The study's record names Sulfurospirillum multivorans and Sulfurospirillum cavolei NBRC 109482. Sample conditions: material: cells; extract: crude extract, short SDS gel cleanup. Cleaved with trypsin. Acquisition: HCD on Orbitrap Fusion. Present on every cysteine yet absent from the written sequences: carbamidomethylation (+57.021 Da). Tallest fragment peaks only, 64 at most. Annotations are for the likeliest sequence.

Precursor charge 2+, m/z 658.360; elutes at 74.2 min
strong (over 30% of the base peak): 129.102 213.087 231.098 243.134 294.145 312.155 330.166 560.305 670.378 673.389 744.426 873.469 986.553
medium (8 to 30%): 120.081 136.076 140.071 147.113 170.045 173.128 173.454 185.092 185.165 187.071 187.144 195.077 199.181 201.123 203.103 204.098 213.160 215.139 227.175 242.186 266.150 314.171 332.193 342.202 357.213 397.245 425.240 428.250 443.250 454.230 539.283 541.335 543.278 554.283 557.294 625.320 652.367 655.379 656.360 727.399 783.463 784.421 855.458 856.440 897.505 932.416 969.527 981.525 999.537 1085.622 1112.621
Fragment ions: 204.098 (y2), 560.305 (y5), 673.389 (y6), 744.426 (y7), 873.469 (y8), 986.553 (y9), 1085.622 (y10), 231.098 (b2), 330.166 (b3), 443.250 (b4), 999.537 (b9), 1112.621 (b10), 187.071 (y2-NH3), 543.278 (y5-NH3), 655.379 (y6-H2O), 656.360 (y6-NH3), 727.399 (y7-NH3), 855.458 (y8-H2O), 856.440 (y8-NH3), 969.527 (y9-NH3), 213.087 (b2-H2O), 312.155 (b3-H2O), 425.240 (b4-H2O), 554.283 (b5-H2O), 625.320 (b6-H2O), 981.525 (b9-H2O), 203.103 (a2), 173.128 (TV-CO internal), 185.165 (VL-CO internal), 201.123 (TV internal), 213.160 (VL internal), 215.139 (LE-CO internal), 242.186 (LK internal), 243.134 (LE internal), 314.171 (LEA internal), 342.202 (VLE internal), 357.213 (LKD internal), 428.250 (ALKD internal)
Best hit: ETVLEALKDLNA
Est. probability: 99%
Molecular formula: C57H98N14O21; Explained intensity: 72%; Backbone bonds with an ion: 8 of 11; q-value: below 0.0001; Protein match: 3-dehydroquinate synthase (aroB, A0AA86ANE4); Location: 337-348; Protein's organism: Sulfurospirillum multivorans; Precursor neutral mass: 1314.705 Da; Order not shown by the fragments: E1-T2, K8-D9, N11-A12